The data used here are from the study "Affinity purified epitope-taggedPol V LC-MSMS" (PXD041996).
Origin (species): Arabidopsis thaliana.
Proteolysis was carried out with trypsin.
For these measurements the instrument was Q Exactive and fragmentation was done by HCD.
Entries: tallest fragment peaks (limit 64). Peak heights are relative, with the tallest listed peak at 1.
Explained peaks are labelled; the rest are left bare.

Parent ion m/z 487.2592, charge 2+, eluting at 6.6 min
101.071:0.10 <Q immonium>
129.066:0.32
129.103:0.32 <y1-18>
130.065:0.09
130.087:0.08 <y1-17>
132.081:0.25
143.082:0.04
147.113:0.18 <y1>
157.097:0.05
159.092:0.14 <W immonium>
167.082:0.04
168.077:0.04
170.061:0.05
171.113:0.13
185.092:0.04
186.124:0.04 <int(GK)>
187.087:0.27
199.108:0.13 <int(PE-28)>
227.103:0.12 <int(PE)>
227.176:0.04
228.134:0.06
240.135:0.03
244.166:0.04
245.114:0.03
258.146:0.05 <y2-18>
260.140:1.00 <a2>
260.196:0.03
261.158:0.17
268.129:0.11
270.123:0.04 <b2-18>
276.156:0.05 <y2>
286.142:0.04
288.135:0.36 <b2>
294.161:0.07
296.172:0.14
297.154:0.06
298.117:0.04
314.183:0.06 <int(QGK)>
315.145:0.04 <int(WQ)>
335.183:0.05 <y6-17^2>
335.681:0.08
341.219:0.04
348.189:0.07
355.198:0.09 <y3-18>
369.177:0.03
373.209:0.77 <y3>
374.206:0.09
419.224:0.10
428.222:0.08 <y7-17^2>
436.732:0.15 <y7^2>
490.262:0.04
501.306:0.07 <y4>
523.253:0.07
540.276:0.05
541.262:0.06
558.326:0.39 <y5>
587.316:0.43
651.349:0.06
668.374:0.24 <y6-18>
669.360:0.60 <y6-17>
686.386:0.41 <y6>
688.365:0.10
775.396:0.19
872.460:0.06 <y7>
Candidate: TWQGKPEK (99%)
Mods: none
Molecular formula: C44H68N12O13
Share of listed intensity explained: 61%
Backbone bonds with an ion: 7 of 7
Residues whose order the peaks leave open: none